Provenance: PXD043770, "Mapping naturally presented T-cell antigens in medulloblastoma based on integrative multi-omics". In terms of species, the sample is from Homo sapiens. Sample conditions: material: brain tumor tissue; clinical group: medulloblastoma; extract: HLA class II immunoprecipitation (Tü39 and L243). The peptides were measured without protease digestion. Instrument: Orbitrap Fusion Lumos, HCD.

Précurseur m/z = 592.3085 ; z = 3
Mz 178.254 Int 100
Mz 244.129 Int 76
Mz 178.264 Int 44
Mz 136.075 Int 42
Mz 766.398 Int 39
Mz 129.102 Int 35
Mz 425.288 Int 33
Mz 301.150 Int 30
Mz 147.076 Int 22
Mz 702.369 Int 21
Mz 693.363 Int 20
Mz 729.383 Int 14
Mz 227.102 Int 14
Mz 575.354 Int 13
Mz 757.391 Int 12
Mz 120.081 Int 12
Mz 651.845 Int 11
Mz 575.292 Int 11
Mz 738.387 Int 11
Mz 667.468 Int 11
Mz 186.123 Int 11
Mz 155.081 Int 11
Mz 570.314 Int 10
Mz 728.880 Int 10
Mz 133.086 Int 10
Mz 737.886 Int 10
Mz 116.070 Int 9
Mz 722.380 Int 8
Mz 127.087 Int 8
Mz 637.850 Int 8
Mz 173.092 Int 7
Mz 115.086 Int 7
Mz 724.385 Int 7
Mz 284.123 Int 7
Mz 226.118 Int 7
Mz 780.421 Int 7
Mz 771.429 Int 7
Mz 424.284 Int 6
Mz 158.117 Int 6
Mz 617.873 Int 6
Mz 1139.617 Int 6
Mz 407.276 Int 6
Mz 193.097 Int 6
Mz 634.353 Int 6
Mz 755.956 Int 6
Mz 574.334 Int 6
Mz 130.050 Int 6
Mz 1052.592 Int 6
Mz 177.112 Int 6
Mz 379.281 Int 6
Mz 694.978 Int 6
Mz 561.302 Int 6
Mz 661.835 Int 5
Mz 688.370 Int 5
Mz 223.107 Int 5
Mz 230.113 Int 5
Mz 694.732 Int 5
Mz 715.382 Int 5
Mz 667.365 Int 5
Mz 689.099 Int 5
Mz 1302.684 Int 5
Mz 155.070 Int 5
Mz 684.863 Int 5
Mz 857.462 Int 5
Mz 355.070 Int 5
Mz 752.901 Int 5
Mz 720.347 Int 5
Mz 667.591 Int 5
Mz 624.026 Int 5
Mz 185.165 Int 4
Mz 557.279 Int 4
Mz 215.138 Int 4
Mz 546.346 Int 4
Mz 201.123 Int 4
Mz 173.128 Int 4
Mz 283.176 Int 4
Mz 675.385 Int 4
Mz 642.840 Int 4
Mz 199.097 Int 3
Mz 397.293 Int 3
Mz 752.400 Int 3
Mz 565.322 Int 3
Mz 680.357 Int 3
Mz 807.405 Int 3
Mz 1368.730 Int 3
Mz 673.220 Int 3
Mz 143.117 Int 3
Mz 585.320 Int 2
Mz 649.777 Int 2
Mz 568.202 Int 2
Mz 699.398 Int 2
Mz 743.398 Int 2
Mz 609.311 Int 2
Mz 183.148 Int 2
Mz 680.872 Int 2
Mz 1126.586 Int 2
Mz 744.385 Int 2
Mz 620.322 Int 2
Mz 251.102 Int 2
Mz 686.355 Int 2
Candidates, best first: {"YGGKLRYTLSYTAGPQ": 0.99}
PTMs: none | Calculated mass: 1773.9050 Da | Intensity explained: 41% | Protein: Basement membrane-specific heparan sulfate proteoglycan core protein (HSPG2, P98160) | Residues: 1411-1426 | Order not fixed by the main ion series: Y1-L9
What each peak is: y1-NH3 130.050, Imm-Y 136.075, y1 147.076, a2 193.097, y2-H2O 226.118, y2-NH3 227.102, int TAG 230.113, y2 244.129, y3-NH3 284.123, y3 301.150, b10-H2O^2 561.302, b10^2 570.314, b11-H2O^2 642.840, b11^2 651.845, b12-H2O^2 693.363, b12^2 702.369, b13-H2O^2 728.880, b13-H2O^2 13C 729.383, b13^2 737.886, b13^2 13C 738.387, b14-H2O^2 757.391, b14^2 766.398, b9 1052.592, b10 1139.617, b11 1302.684